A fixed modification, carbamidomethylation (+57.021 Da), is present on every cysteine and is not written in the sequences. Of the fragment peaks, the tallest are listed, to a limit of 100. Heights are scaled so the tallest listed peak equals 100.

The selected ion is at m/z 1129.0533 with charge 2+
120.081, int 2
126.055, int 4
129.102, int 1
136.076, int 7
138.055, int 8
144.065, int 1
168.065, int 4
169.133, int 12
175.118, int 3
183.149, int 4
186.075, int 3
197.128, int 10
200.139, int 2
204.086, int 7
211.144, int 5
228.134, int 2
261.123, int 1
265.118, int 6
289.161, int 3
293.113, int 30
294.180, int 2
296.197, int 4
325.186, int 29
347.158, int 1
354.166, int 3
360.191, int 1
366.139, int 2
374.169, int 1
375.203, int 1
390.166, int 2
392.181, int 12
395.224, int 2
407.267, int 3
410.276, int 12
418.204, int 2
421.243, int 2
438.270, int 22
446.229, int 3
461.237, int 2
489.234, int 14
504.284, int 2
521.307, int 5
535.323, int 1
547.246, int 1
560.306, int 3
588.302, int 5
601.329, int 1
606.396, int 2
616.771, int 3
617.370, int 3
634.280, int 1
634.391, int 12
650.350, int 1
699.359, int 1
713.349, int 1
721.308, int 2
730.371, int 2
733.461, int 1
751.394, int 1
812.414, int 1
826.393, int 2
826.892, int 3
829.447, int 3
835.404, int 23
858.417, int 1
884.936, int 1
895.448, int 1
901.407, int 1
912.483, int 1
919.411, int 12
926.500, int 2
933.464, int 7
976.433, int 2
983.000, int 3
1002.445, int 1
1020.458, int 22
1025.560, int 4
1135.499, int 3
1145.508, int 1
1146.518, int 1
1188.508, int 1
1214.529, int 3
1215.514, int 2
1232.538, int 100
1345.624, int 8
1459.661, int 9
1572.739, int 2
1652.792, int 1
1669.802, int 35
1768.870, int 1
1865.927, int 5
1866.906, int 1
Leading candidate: YEVPVPLNIPDTPTSSEENR
Est. probability: 0.99
PTMs: none | Elemental formula: C98H153N25O36 | Theoretical neutral mass: 2256.0910 Da | Precursor error: +0.5 ppm | Intensity explained: 83% | Bonds covered: 16 of 19 | Source protein: Sucrase-isomaltase, intestinal (Sis, F8VQM5) | Residues: 1033-1052 | Organism: Mus musculus | Neutral mass: 2256.092 Da
Peak assignments: y1 = 175.12; y2 = 289.16; y3 = 418.20; y4 = 547.25; y5 = 634.28; y6 = 721.31; y8 = 919.41; y9 = 1020.46; y11 = 1232.54; y11^2 = 616.77; y12 = 1345.62; y13 = 1459.66; y14 = 1572.74; y15 = 1669.80; y15^2 = 835.40; y16 = 1768.87; y16^2 = 884.94; y17 = 1865.93; y17^2 = 933.46; y18^2 = 983.00; b2 = 293.11; b3 = 392.18; b4 = 489.23; b5 = 588.30; b8 = 912.48; b9 = 1025.56; y8-18 = 901.41; y9-18 = 1002.45; y11-18 = 1214.53; y11-17 = 1215.51; y15-18^2 = 826.39; y15-17^2 = 826.89; b3-18 = 374.17; b8-17 = 895.45; a2 = 265.12; a4 = 461.24; a5 = 560.31; int VP-28 = 169.13; int PL-28 = 183.15; int VP = 197.13; int LN-28 = 200.14; int PL = 211.14; int LN = 228.13; int PVP = 294.18; int VPV = 296.20; int PLN = 325.19; int PVPL = 407.27; int PLNI = 438.27; int PVPLN = 521.31; int PLNIP = 535.32; int PVPLNI = 634.39; int PLNIPD = 650.35; immonium Y = 136.08

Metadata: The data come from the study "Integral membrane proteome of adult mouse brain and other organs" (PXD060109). The biological material was derived from Mus musculus. The sample: genotype: wild type; material: intestine; extract: integral membrane fraction (carbonate-extracted); time: adult. Digestion was done with trypsin.